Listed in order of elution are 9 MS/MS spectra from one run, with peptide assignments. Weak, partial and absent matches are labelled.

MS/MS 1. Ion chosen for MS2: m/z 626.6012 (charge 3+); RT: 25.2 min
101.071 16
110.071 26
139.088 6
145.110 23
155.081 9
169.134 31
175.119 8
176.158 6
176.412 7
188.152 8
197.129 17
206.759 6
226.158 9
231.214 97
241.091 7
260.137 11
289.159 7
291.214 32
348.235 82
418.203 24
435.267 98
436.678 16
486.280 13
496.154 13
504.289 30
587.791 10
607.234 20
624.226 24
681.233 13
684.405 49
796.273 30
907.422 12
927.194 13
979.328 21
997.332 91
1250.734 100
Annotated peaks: 101.071 [Q immonium]; 145.110 [cleaved tag]; 155.081 [internal GP]; 169.134 [internal PV-CO]; 197.129 [internal PV]; 260.137 [b1]; 291.214 [y1]; 348.235 [y2]; 435.267 [y3]; 624.226 [b4]; 681.233 [b5]; 796.273 [b6]; 979.328 [b9-H2O]; 997.332 [b9]
Ranking:
1. (itraq4)-DSC(mmts)QGDSGGPVVC(mmts)SGK(itraq4) via the M+2 peak: high, 90%
Chemical formula: C67[13C]6H122N20[15N]2O27S4 | Matched intensity: 50% | Precursor neutral mass: 1876.782 Da (M+2 peak)

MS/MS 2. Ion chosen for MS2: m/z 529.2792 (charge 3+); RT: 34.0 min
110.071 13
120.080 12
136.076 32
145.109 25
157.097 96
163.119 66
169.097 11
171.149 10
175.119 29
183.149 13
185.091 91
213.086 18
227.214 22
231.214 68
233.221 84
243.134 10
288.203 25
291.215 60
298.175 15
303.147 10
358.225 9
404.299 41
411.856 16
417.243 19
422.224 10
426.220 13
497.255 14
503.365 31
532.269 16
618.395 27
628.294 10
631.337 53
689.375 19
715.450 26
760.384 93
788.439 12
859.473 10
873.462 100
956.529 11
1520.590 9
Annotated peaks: 110.071 [H immonium]; 145.109 [cleaved tag]; 175.119 [y1]; 426.220 [b3]; 497.255 [b4]; 628.294 [b5]; 689.375 [y6]; 788.439 [y7]; 859.473 [y8]; 956.529 [y9]
Ranking:
1. (itraq4)-SGHAMPAVGLGTWR via the M+2 peak: high, 85%
Chemical formula: C67[13C]3H110N21[15N]O18S | Matched intensity: 12% | Precursor neutral mass: 1584.816 Da (M+2 peak)

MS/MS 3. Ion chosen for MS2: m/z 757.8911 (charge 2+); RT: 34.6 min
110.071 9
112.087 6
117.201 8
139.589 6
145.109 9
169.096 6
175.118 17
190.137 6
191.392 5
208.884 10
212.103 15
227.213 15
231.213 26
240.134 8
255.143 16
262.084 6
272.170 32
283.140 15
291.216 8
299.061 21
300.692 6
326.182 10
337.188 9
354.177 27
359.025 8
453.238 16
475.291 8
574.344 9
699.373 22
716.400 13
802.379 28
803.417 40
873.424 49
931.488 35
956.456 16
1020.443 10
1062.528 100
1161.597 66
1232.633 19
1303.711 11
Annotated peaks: 112.087 [R-NH3 immonium]; 169.096 [internal PA]; 175.118 [y1]; 212.103 [b3]; 240.134 [internal PAA]; 255.143 [a4]; 283.140 [b4]; 326.182 [a5]; 354.177 [b5]; 453.238 [b6]; 699.373 [y7-NH3]; 716.400 [y7]; 931.488 [y9]; 1062.528 [y10]; 1161.597 [y11]; 1232.633 [y12]
Ranking:
1. GGPAAVMQSAATLNAR: high, 90%
Chemical formula: C62H107N21O21S | Matched intensity: 52% | Precursor neutral mass: 1513.768 Da

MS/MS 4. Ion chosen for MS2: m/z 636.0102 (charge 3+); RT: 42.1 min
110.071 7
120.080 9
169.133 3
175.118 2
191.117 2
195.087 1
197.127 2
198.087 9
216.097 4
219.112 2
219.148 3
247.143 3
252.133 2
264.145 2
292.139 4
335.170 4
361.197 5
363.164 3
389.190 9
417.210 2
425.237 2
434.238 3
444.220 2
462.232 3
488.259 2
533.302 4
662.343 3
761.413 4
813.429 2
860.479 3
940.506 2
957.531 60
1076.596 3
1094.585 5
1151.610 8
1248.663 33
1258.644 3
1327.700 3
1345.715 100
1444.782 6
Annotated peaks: 110.071 [H immonium]; 120.080 [F immonium]; 169.133 [internal VP-CO]; 175.118 [y1]; 191.117 [internal AF-CO]; 195.087 [internal GH]; 197.127 [internal VP]; 198.087 [b3-H2O]; 216.097 [b3]; 219.112 [internal AF]; 219.148 [internal FV-CO]; 247.143 [internal FV]; 252.133 [internal PPG]; 292.139 [internal PGH]; 335.170 [a4]; 363.164 [b4]; 389.190 [internal PPGH]; 425.237 [internal PVVE]; 434.238 [a5]; 444.220 [b5-H2O]; 462.232 [b5]; 488.259 [internal PGHPV]; 533.302 [y5]; 662.343 [y6]; 761.413 [y7]; 860.479 [y8]; 940.506 [y9-NH3]; 957.531 [y9]; 1094.585 [y10]; 1151.610 [y11]; 1248.663 [y12]; 1327.700 [y13-H2O]; 1345.715 [y13]; 1444.782 [y14]
Ranking:
1. GSAFVVPPGHPVVEIASSR: very high, 99%
Chemical formula: C86H136N24O25 | Matched intensity: 95% | Precursor neutral mass: 1905.009 Da

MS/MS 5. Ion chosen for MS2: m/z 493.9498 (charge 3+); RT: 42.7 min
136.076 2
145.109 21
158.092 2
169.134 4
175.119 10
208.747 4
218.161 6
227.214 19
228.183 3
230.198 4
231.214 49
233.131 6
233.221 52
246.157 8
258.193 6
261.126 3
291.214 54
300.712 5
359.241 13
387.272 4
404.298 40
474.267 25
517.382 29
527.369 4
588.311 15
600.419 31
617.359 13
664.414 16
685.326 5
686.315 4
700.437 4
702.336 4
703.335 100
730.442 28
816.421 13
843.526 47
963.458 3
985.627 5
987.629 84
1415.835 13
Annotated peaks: 145.109 [cleaved tag]; 474.267 [b3]; 517.382 [y3]; 600.419 [y4-CH4SO]; 664.414 [y4]; 685.326 [b5-H2O]; 686.315 [b5-NH3]; 703.335 [b5]; 816.421 [b6]; 963.458 [b7]
Ranking:
1. (itraq4)-DLTDNLM(ox)K(itraq4)IL: low, 50%
Precursor neutral mass: 1478.828 Da

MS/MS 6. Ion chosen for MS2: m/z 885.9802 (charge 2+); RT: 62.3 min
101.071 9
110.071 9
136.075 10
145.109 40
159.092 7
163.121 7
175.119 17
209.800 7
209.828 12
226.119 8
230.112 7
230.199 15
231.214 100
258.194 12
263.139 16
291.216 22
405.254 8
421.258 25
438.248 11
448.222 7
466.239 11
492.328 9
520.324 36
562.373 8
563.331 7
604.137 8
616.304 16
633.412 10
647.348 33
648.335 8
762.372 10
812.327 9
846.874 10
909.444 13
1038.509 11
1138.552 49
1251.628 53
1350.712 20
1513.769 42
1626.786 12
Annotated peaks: 101.071 [Q immonium]; 136.075 [Y immonium]; 145.109 [cleaved tag]; 175.119 [y1]; 230.112 [internal TQ]; 230.199 [a1]; 258.194 [b1]; 263.139 [internal YV]; 421.258 [b2]; 492.328 [a3]; 520.324 [b3]; 633.412 [b4]; 647.348 [y6]; 762.372 [y7]; 909.444 [y8]; 1138.552 [y10]; 1251.628 [y11]; 1350.712 [y12]; 1513.769 [y13]
Ranking:
1. (itraq4)-IYVLTQFN(deam)SASLNR: high, 85%
2. (itraq4)-IYVLTQFNSASLN(deam)R: very low, 10%
The fragments leave the site open.
Chemical formula: C77[13C]3H127N20[15N]O24 | Matched intensity: 59% | Precursor neutral mass: 1769.946 Da

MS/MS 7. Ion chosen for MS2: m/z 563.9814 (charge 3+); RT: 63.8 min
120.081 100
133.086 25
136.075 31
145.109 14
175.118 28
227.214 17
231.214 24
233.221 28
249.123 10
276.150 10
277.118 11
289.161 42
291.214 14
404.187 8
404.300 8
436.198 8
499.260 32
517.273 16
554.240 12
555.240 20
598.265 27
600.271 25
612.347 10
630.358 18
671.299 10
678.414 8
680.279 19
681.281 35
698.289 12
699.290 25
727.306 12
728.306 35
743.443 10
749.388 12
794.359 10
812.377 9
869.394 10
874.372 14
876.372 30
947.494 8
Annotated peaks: 120.081 [F immonium]; 145.109 [cleaved tag]; 175.118 [y1]; 289.161 [y2]; 404.187 [y3]; 499.260 [b4-H2O]; 517.273 [b4]; 612.347 [b5-H2O]; 630.358 [b5]; 743.443 [b6]; 749.388 [y6]; 947.494 [y8]
Ranking:
1. (itraq4)-GDVTILPTFVVN(deam)NR: very high, 98%
Chemical formula: C73[13C]3H124N19[15N]O23 | Matched intensity: 37% | Precursor neutral mass: 1688.922 Da

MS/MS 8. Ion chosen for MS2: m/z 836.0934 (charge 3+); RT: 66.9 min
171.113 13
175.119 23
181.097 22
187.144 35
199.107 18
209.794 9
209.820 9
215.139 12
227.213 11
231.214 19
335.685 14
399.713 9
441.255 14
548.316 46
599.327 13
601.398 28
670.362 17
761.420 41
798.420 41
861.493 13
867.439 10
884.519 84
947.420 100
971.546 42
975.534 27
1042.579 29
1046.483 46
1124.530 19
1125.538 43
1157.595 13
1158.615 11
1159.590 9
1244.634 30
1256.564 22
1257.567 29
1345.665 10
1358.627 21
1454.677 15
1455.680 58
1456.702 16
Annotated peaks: 175.119 [y1]; 187.144 [internal LT-CO]; 215.139 [internal LT]; 441.255 [b4]; 599.327 [b6]; 601.398 [y5]; 670.362 [b7]; 798.420 [b8]; 884.519 [y8]; 947.420 [b9]; 971.546 [y9]; 1042.579 [y10]; 1046.483 [b10]; 1157.595 [y11]; 1159.590 [b11]; 1244.634 [y12]
Ranking:
1. (itraq4)-GPAATGAQC(mmts)VLTSDASPADTLVLR via the M+2 peak: very high, 99%
Chemical formula: C102[13C]3H178N29[15N]O36S2 | Matched intensity: 51% | Precursor neutral mass: 2505.258 Da (M+2 peak)

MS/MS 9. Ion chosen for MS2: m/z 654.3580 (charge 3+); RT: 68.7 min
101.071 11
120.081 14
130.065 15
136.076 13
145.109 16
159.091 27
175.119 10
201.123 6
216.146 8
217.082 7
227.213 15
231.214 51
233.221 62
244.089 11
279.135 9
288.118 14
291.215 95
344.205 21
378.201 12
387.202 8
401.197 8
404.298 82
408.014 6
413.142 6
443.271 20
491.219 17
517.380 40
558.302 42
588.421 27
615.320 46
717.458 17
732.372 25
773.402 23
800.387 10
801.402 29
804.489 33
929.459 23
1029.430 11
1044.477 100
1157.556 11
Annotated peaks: 101.071 [Q immonium]; 145.109 [cleaved tag]; 159.091 [W immonium]; 201.123 [internal LS]; 216.146 [b1]; 217.082 [internal SE]; 288.118 [internal SEA]; 291.215 [y1]; 344.205 [b2]; 404.298 [y2]; 443.271 [b3]; 517.380 [y3]; 558.302 [b4]; 588.421 [y4]; 615.320 [b5]; 717.458 [y5]; 773.402 [a6]; 801.402 [b6]; 804.489 [y6]; 929.459 [b7]; 1044.477 [b8]; 1157.556 [b9]
Ranking:
1. (itraq4)-AQVN(deam)GWQDLSEALLK(itraq4): very high, 99%
Chemical formula: C82[13C]6H141N21[15N]2O27 | Matched intensity: 70% | Precursor neutral mass: 1960.052 Da

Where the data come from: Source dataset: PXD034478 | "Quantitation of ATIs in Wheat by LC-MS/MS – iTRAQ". Species listed for the study: Triticum aestivum and Triticum turgidum subsp. durum. Experimental condition: material: wholemeal flour (grain); extract: total extractable protein (50% 1-propanol, Tris-HCl, DTT), tryptic peptides; itraq mix: control cultivar (114, 116) and ATI-silenced line (115, 117). The proteins had been digested by trypsin. The measurements were made on Q Exactive HF.